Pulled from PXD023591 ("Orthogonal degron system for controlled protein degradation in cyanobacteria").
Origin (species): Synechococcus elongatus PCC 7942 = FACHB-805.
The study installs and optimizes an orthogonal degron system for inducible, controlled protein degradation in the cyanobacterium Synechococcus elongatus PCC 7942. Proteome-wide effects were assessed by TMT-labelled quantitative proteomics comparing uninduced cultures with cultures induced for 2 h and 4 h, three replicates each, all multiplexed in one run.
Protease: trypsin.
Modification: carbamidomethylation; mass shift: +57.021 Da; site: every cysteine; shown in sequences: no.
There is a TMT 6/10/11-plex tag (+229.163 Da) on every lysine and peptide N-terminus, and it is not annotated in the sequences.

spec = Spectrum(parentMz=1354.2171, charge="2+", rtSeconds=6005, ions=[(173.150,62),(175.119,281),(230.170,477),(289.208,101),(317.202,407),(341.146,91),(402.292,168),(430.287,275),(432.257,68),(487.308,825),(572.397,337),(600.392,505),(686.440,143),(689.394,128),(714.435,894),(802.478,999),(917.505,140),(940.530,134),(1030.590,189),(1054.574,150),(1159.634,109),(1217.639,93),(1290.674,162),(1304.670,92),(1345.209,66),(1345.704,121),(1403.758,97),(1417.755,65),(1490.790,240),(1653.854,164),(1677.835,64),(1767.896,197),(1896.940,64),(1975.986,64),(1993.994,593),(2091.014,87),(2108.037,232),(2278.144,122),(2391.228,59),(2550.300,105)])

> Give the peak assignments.
| m/z | ion |
|---|---|
| 175.119 | y1 |
| 432.257 | y4 |
| 689.394 | y7 |
| 802.478 | y8 |
| 917.505 | y9 |
| 1030.590 | y10 |
| 1159.634 | y11 |
| 1290.674 | y12 |
| 1403.758 | y13 |
| 1490.790 | y14 |
| 1653.854 | y15 |
| 1767.896 | y16 |
| 1896.940 | y17 |
| 1993.994 | y18 |
| 2108.037 | y19 |
| 2278.144 | y21 |
| 2391.228 | y22 |
| 317.202 | b1 |
| 430.287 | b2 |
| 487.308 | b3 |
| 600.392 | b4 |
| 714.435 | b5 |
| 940.530 | b7 |
| 1054.574 | b8 |
| 1217.639 | b9 |
| 1304.670 | b10 |
| 1417.755 | b11 |
| 1677.835 | b13 |
| 1975.986 | y18-H2O |
| 2091.014 | y19-NH3 |
| 289.208 | a1 |
| 402.292 | a2 |
| 572.397 | a4 |
| 686.440 | a5 |
| 1345.209 | p-H2O^2+ |
| 1345.704 | p-NH3^2+ |
| 341.146 | internal-NPE |
| 230.170 | intact tag |

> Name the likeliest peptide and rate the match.
SLGINPENYSLMEIDLGSLASVR
Conf.: 0.99

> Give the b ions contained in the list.
b1, b2, b3, b4, b5, b7, b8, b9, b10, b11 and b13.

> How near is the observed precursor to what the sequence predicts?
The calculated m/z is 1354.2123, so the error is +3.5 ppm.